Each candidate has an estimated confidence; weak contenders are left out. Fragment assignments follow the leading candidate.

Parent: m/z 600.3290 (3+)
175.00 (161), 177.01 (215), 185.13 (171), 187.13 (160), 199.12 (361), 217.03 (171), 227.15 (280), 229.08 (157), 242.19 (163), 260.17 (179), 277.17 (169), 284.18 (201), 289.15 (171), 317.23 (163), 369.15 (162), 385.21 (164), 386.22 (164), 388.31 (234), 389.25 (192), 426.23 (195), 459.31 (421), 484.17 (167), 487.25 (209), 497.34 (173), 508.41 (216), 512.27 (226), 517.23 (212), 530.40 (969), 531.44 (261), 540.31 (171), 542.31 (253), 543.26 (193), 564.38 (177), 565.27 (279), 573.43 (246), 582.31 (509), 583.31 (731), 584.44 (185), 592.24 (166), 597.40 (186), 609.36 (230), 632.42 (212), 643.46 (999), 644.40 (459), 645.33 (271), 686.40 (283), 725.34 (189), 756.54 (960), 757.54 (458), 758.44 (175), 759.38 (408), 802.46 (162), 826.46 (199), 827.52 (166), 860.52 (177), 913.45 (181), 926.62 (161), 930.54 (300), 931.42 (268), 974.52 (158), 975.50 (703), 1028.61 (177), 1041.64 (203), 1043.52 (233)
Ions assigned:
317.23: y3 +GLK
388.31: y4 +A
459.31: y5 +A
530.40: y6 +A
643.46: y7 +L
756.54: y8 +I
926.62: y10 +GI
1041.64: y11 +D
517.23: b4
930.54: b8
1043.52: b9 +I
242.19: y2-18 or b2-18
260.17: b2 or y2
531.44: y6 isotope
644.40: y7 isotope
757.54: y8 isotope
Leading candidate: MQEQQLDGIILAAAGLK
Match probability: 99%
Precursor error: -0.4 ppm | Matched intensity: 36% | Backbone bonds with an ion: 10 of 16 | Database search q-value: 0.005

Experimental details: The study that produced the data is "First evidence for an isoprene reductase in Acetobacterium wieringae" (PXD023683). The sample: organism: enrichment culture (Acetobacterium wieringae and Comamonas sp.); material: cells; medium: H2/bicarbonate minimal medium; treatment: no isoprene; time: 10 days. The digest was prepared with trypsin. Instrument: Orbitrap Fusion Lumos; fragmentation: HCD. Fragment masses are of low resolution, good to about 0.5 m/z.